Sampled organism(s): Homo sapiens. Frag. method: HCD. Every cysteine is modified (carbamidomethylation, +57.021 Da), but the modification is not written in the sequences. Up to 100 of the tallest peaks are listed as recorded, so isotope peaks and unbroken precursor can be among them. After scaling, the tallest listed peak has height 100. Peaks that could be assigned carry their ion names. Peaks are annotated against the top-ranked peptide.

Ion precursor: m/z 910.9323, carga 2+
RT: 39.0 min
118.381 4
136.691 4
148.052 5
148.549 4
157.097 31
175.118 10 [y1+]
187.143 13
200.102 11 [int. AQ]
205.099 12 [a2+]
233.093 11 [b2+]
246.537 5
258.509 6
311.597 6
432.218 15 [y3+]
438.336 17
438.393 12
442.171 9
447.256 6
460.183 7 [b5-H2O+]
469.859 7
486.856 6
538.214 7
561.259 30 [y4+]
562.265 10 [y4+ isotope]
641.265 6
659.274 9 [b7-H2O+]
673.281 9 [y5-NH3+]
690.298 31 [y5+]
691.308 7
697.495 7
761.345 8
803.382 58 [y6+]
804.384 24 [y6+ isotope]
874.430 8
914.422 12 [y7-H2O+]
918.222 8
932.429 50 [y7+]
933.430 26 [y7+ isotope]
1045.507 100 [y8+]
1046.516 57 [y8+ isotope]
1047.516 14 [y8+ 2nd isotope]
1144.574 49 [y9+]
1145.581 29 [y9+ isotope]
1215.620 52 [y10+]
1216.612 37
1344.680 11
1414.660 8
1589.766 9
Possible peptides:
* TMSSAQAVLELEEQER [0.99]
Molecular formula: C74H125N21O30S | Calculated mass: 1819.8622 Da | Backbone bonds with an ion: 10 of 15 | Residues whose order the peaks leave open: T1-M2, S3-Q6, Q14-E15